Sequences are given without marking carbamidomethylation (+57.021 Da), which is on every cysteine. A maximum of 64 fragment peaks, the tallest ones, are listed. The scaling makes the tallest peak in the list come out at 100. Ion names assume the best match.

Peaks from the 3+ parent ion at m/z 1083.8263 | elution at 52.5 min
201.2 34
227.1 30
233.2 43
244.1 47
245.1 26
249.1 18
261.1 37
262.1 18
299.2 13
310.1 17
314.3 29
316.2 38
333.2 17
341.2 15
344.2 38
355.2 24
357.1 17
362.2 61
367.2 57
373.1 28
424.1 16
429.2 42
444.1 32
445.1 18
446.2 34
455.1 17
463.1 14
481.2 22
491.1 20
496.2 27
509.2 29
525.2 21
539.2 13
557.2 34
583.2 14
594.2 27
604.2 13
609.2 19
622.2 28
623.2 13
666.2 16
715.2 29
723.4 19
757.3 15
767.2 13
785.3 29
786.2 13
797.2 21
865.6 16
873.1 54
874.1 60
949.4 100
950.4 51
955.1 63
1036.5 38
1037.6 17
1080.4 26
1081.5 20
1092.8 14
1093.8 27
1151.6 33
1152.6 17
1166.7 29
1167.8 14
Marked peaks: 310.1 -> y2, 314.3 -> b3, 362.2 -> y6^2+, 367.2 -> y3, 429.2 -> b4, 496.2 -> y4, 539.2 -> b5-18, 557.2 -> b5, 609.2 -> y5, 723.4 -> y6, 767.2 -> y13^2+, 873.1 -> y15^2+, 949.4 -> y8, 950.4 -> y8 isotope, 955.1 -> y16^2+, 1036.5 -> y17^2+, 1080.4 -> y9, 1081.5 -> y9 isotope, 1151.6 -> y10, 1152.6 -> y10 isotope, 1166.7 -> y19^2+
Rank 1: IAEDQPYTFLYYPN[Deamidated]NHMAMPENLEGYK
Probability: 0.65
Competing matches: IAEDQPYTFLYYPNN[Deamidated]HMAMPENLEGYK (confidence 0.25)
The fragments leave the site open.
Organism: Bacillus subtilis
Observed mass: 3248.457 Da

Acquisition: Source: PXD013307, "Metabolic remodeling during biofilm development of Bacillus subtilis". Sample from Bacillus subtilis subsp. subtilis NCIB 3610 = ATCC 6051 = DSM 10. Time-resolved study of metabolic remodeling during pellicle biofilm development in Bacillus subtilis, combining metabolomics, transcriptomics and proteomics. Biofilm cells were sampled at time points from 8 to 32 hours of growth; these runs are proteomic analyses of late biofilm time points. Sample conditions: strain: NCIB 3610; material: pellicle biofilm cells; time: 28 h. Digestion: trypsin. Fragmentation by HCD. Fragment m/z values are accurate only to about 0.5.